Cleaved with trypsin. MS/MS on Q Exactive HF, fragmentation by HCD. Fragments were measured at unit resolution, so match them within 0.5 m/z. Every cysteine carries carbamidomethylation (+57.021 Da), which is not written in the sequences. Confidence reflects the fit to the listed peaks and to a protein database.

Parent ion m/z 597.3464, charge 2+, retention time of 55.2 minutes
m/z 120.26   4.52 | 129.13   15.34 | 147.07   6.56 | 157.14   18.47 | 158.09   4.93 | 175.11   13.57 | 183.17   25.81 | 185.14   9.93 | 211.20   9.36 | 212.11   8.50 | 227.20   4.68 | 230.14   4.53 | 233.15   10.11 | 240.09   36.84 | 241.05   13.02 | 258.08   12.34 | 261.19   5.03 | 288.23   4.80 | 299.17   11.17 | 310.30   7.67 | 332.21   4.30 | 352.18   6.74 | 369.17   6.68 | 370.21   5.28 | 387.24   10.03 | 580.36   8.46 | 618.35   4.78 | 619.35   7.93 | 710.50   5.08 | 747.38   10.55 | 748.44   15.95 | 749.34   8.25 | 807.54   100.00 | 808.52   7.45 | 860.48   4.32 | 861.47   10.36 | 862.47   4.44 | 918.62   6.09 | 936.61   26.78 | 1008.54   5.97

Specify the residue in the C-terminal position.
Arginine, R.

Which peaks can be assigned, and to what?
y1: 175.11
y2: 288.23
y5 2+: 299.17
y6: 710.50
y7: 807.54
y8: 936.61
b2: 258.08
y1-H2O: 157.14
y5-NH3: 580.36
y8-H2O: 918.62
b2-H2O: 240.09
b3-H2O: 369.17
a2: 230.14
y3 or b3: 387.24
y7 iso1: 808.52

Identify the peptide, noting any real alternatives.
1. EQEPIPIVLR (99%)

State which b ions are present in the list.
b2.